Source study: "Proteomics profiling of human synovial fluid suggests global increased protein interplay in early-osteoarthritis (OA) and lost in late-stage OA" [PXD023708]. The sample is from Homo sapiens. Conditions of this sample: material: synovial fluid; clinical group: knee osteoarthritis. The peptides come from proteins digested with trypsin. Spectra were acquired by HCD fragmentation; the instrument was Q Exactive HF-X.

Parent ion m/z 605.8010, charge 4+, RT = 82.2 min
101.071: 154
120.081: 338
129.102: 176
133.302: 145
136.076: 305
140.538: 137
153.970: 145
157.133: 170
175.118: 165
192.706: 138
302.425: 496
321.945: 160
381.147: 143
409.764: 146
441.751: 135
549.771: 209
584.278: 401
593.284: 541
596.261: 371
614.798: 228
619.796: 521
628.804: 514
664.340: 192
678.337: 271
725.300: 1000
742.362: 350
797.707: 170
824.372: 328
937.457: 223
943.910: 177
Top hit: ALSK(+57.02)HQDFNSAVQLVENFC(+57.02)R (outside chance) / ALSKH(+57.02)QDFNSAVQLVENFC(+57.02)R (outside chance)
Observed mass: 2419.175 Da
Identified fragments for the leading candidate:
101.07,Imm-Q
120.08,Imm-F
157.13,a2+
175.12,y1+
549.77,b9++
584.28,b10-H2O++
593.28,b10++
596.26,y4+
619.80,b11-H2O++
628.80,b11++
678.34,b12++
725.30,y5+
742.36,b13++
824.37,y6+
937.46,y7+